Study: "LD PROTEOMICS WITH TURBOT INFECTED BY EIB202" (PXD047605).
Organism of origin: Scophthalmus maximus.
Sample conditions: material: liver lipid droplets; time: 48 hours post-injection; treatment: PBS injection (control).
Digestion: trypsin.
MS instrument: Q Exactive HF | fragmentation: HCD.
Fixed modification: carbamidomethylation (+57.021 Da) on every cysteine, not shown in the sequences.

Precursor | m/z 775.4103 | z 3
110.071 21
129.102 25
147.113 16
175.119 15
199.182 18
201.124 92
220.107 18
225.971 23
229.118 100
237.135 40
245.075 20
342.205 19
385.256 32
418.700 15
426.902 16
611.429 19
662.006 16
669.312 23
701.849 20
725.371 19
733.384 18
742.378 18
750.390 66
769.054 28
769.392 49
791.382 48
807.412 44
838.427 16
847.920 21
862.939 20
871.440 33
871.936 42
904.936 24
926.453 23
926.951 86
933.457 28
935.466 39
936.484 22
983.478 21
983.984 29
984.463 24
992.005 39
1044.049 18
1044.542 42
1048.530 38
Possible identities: {"EVLLQQNPWSCDKDILPLR": "very strong"}
PTMs: only the fixed ones; Formula: C103H166N28O31S; Calculated monoisotopic mass: 2323.1995 Da; Cleavages seen: 10 of 18; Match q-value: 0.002; Precursor neutral mass: 2323.209 Da; Order taken from the database: E1-V2, W9-D14, P17-L18
Peak assignments:
110.071 21 ?
129.102 25 ?
147.113 16 ?
175.119 15 y1
199.182 18 ?
201.124 92 a2
220.107 18 ?
225.971 23 ?
229.118 100 b2
237.135 40 ?
245.075 20 ?
342.205 19 b3
385.256 32 y3
418.700 15 ?
426.902 16 ?
611.429 19 y5
662.006 16 ?
669.312 23 ?
701.849 20 y11++
725.371 19 ?
733.384 18 ?
742.378 18 ?
750.390 66 y12++
769.054 28 ?
769.392 49 p-H2O+++
791.382 48 b13-NH3++
807.412 44 y13++
838.427 16 ?
847.920 21 ?
862.939 20 y14-NH3++
871.440 33 y14++
871.936 42 y14++ isotope
904.936 24 b15-H2O++
926.453 23 y15-H2O++
926.951 86 y15-NH3++
933.457 28 ?
935.466 39 y15++
936.484 22 ?
983.478 21 y16-NH3++
983.984 29 y16-NH3++ isotope
984.463 24 ?
992.005 39 y16++
1044.049 18 ?
1044.542 42 ?
1048.530 38 ?